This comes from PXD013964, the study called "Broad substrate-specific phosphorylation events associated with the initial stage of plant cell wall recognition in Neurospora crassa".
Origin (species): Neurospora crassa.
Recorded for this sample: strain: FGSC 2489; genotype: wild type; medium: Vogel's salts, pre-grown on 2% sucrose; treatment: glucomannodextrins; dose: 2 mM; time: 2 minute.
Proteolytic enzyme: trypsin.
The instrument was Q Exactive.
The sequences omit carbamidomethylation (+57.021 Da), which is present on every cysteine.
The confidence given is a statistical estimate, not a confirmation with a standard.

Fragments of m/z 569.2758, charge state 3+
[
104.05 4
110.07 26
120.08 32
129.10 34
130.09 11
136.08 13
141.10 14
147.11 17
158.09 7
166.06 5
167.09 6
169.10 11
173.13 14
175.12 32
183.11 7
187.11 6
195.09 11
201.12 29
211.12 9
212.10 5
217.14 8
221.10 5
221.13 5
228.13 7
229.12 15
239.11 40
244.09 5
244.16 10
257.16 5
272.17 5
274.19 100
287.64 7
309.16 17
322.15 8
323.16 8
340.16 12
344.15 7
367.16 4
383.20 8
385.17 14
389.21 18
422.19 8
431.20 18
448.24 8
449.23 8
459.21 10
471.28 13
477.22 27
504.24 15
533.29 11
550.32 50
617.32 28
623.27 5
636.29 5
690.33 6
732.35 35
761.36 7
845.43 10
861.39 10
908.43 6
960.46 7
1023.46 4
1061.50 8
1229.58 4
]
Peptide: THTHPATDIDLDDVR
Confidence: 99%
Monoisotopic mass: 1704.8067 Da
Intensity explained: 61%
From protein: Short chain dehydrogenase/reductase (NCU07904, Q7SA13)
Location: 92-106
Neutral mass: 1704.806 Da
Interpreted peaks:
110.07	H immonium
141.10	int PA-CO
158.09	y(1)-NH3
169.10	int PA
175.12	y(1)
201.12	int DI-CO
211.12	a(2)
221.10	b(2)-H2O
229.12	int DI
239.11	b(2)
257.16	y(2)-NH3
274.19	y(2)
287.64	b(5)^2
322.15	b(3)-H2O
323.16	b(6)^2
340.16	b(3)
344.15	int DID
385.17	int PATD
389.21	y(3)
422.19	b(8)-H2O^2
431.20	b(8)^2
449.23	a(4)
459.21	b(4)-H2O
477.22	b(4)
504.24	y(4)
617.32	y(5)
732.35	y(6)
845.43	y(7)
861.39	b(8)
960.46	y(8)
1061.50	y(9)